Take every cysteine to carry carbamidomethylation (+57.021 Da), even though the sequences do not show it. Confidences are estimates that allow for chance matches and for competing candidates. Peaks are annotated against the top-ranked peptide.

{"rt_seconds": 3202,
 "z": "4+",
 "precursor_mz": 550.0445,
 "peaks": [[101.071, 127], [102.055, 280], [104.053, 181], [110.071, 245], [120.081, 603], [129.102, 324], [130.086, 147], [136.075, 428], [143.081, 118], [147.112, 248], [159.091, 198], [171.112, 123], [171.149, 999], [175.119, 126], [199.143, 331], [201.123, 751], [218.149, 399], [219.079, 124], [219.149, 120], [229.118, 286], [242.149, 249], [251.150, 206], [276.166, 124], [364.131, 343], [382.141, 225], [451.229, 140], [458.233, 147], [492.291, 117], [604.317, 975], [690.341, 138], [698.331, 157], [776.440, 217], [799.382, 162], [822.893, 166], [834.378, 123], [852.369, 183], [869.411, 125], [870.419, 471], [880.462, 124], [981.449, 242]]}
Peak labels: 147.112 [y1] | 218.149 [y2] | 834.378 [y7] | 981.449 [y8] | 822.893 [y14^2] | 199.143 [b2] | 129.102 [y1-H2O] | 130.086 [y1-NH3] | 201.123 [y2-NH3] | 171.149 [a2] | 143.081 [int AA] | 171.112 [int VA] | 242.149 [int VAA] | 251.150 [int LH] | 102.055 [immonium E] | 110.071 [immonium H] | 120.081 [immonium F]
Putative peptide: VVAAVLHLGNIEFEEKDDAK
How sure: very likely
Runners-up: n/a
Mods: none
Molecular formula: C98H157N25O32
Monoisotopic mass: 2196.1426 Da
Matched intensity: 51%
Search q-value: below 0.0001

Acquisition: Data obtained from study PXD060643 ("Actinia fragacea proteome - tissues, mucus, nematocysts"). Sample: Actinia fragacea. Sample conditions: material: nematocysts; extract: SDT buffer protein extract, trypsin digest. Proteins were proteolysed with trypsin. Acquisition was done on Q Exactive HF.